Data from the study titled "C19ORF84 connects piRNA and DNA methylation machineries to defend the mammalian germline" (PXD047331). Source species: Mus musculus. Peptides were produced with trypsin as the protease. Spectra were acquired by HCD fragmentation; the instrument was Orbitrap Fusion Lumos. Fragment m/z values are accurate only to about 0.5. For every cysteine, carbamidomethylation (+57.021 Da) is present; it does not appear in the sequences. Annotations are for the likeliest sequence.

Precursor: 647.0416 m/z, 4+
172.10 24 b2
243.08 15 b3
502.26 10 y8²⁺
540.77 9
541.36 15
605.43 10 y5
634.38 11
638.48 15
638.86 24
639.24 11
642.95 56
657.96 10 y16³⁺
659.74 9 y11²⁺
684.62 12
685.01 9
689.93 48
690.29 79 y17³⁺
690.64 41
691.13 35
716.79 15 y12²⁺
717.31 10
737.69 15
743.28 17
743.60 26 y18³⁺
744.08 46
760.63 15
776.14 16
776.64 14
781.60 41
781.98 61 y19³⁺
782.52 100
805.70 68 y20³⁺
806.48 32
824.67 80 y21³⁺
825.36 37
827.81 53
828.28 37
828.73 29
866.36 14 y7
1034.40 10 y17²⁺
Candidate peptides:
1) NGADCPCHQLDNLSHNFLIM[Oxidation]GR: almost certain
Mods: oxidation on M20 | Chemical formula: C106H165N35O35S3 | Calculated monoisotopic mass: 2584.1369 Da | Precursor error: +0.1 ppm | Explained intensity: 37% | Backbone bonds with an ion: 11 of 21 | Source protein: Secreted frizzled-related protein 1 (Sfrp1, Q8C4U3) | Residues whose order the peaks leave open: C7-L10, N12-S14, N16-F17, L18-R22